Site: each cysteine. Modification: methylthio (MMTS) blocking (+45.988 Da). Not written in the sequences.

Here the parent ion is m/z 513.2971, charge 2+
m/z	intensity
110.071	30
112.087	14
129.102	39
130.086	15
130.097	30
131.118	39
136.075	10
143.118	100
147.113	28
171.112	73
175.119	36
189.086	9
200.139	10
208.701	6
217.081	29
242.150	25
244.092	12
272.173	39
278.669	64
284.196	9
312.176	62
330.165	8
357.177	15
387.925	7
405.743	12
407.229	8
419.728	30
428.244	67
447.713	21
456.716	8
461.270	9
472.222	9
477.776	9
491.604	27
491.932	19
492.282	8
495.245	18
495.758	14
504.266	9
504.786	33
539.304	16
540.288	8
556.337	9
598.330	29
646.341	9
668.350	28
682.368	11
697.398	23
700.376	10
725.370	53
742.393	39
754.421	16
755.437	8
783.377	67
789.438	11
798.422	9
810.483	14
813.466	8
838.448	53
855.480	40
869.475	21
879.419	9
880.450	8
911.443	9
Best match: AVLGEQRPR, secure
Chemical formula: C43H76N16O13 | Mass error: +1.8 ppm | Backbone bonds with an ion: 7 of 8 | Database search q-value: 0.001 | Neutral mass: 1024.580 Da | Order not fixed by the main ion series: G4-E5
Peak labels:
110.071	30	unknown
112.087	14	imm R-NH3
129.102	39	unknown
130.086	15	unknown
130.097	30	unknown
131.118	39	unknown
136.075	10	unknown
143.118	100	a2
147.113	28	unknown
171.112	73	b2
175.119	36	y1
189.086	9	unknown
200.139	10	unknown
208.701	6	unknown
217.081	29	unknown
242.150	25	unknown
244.092	12	unknown
272.173	39	y2
278.669	64	y4^2+
284.196	9	b3
312.176	62	unknown
330.165	8	unknown
357.177	15	unknown
387.925	7	unknown
405.743	12	unknown
407.229	8	unknown
419.728	30	y7-NH3^2+
428.244	67	y7^2+
447.713	21	unknown
456.716	8	unknown
461.270	9	unknown
472.222	9	unknown
477.776	9	y8^2+
491.604	27	unknown
491.932	19	unknown
492.282	8	unknown
495.245	18	unknown
495.758	14	unknown
504.266	9	unknown
504.786	33	precursor-NH3^2+
539.304	16	y4-NH3
540.288	8	unknown
556.337	9	y4
598.330	29	b6
646.341	9	unknown
668.350	28	y5-NH3
682.368	11	unknown
697.398	23	unknown
700.376	10	unknown
725.370	53	y6-NH3
742.393	39	y6
754.421	16	b7
755.437	8	unknown
783.377	67	unknown
789.438	11	unknown
798.422	9	unknown
810.483	14	unknown
813.466	8	unknown
838.448	53	y7-NH3
855.480	40	y7
869.475	21	unknown
879.419	9	unknown
880.450	8	unknown
911.443	9	unknown

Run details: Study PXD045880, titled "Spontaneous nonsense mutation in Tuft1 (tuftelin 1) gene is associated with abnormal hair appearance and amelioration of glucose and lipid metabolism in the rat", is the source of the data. This one is from Rattus norvegicus. Conditions of this sample: strain: BXH6 recombinant inbred; material: liver; genotype: wild type. Digest: trypsin. Tandem mass spectra were obtained on Orbitrap Exploris 480 by means of HCD fragmentation.